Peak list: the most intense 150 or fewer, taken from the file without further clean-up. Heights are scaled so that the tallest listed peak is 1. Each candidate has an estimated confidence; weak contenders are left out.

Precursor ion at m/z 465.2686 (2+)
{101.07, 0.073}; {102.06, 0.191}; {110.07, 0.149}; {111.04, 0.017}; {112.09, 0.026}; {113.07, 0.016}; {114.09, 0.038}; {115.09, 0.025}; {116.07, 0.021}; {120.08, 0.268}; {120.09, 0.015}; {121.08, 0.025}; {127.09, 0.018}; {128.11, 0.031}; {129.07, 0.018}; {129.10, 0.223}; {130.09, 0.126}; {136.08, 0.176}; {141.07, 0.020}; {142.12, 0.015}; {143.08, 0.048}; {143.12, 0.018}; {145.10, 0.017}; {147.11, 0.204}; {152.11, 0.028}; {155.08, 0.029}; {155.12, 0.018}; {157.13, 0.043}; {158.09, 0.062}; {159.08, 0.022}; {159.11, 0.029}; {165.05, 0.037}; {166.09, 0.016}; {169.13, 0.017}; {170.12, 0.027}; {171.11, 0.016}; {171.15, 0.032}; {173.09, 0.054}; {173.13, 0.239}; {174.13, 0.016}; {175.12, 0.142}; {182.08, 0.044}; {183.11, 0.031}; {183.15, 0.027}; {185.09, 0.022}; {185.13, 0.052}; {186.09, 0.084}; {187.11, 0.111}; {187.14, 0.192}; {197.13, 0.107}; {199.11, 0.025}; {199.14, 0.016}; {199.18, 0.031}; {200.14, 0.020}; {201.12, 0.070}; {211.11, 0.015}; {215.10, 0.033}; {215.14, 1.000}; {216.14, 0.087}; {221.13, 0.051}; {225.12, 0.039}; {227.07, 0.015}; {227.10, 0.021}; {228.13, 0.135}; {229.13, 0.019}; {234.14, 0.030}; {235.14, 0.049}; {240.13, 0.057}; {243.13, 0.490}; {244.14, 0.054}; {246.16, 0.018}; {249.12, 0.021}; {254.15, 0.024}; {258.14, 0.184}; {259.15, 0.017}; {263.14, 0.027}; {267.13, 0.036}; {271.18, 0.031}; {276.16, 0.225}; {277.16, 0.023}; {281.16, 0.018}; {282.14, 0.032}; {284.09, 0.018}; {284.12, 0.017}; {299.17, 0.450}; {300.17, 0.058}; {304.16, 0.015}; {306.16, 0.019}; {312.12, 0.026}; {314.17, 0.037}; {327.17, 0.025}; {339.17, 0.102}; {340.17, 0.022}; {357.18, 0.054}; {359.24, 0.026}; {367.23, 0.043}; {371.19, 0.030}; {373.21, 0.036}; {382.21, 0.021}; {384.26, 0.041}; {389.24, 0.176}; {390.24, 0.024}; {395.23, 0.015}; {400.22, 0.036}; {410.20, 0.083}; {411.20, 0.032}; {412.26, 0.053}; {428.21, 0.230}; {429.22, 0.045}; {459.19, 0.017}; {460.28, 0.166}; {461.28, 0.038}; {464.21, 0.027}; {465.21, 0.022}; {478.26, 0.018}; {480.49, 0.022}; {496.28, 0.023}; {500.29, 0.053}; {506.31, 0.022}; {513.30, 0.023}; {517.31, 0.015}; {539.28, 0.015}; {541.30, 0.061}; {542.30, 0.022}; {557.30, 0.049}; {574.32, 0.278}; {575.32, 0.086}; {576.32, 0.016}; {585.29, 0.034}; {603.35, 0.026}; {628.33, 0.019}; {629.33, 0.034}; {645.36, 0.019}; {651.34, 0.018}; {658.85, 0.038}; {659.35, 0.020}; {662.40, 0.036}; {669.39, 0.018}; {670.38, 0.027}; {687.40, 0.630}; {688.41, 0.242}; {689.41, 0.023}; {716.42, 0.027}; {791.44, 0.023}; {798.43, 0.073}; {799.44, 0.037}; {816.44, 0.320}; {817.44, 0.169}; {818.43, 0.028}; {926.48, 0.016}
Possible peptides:
1) LEINALEK [very strong]
PTMs: none; Formula: C41H72N10O14; Calculated monoisotopic mass: 928.5229 Da; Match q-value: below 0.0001; Neutral mass: 928.523 Da
Interpreted peaks: 102.06 (imm. E) | 129.10 (y1-H2O) | 130.09 (y1-NH3) | 147.11 (y1) | 157.13 (int. AL-CO) | 158.09 (int. NA-CO) | 185.13 (int. AL) | 186.09 (int. NA) | 200.14 (int. IN-CO) | 215.14 (a2) | 216.14 (a2 13C) | 225.12 (b2-H2O) | 228.13 (int. IN) | 243.13 (b2) | 244.14 (b2 13C) | 258.14 (y2-H2O) | 259.15 (y2-H2O 13C) | 276.16 (y2) | 277.16 (y2 13C) | 299.17 (int. INA) | 300.17 (int. INA 13C) | 314.17 (int. ALE) | 339.17 (int. EIN-H2O) | 340.17 (int. EIN-H2O 13C) | 357.18 (int. EIN) | 389.24 (y3) | 390.24 (y3 13C) | 412.26 (int. INAL) | 428.21 (int. EINA) | 429.22 (int. EINA 13C) | 460.28 (y4) | 461.28 (y4 13C) | 513.30 (a5) | 541.30 (b5) | 542.30 (b5 13C) | 574.32 (y5) | 575.32 (y5 13C) | 669.39 (y6-H2O) | 670.38 (y6-NH3) | 687.40 (y6) | 688.41 (y6 13C) | 689.41 (y6 13C2) | 798.43 (y7-H2O) | 799.44 (y7-H2O 13C) | 816.44 (y7) | 817.44 (y7 13C)

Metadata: The sample analysed here came from Drosophila melanogaster. Proteolytic enzyme: trypsin. Mass spectrometer Q Exactive, fragmentation HCD.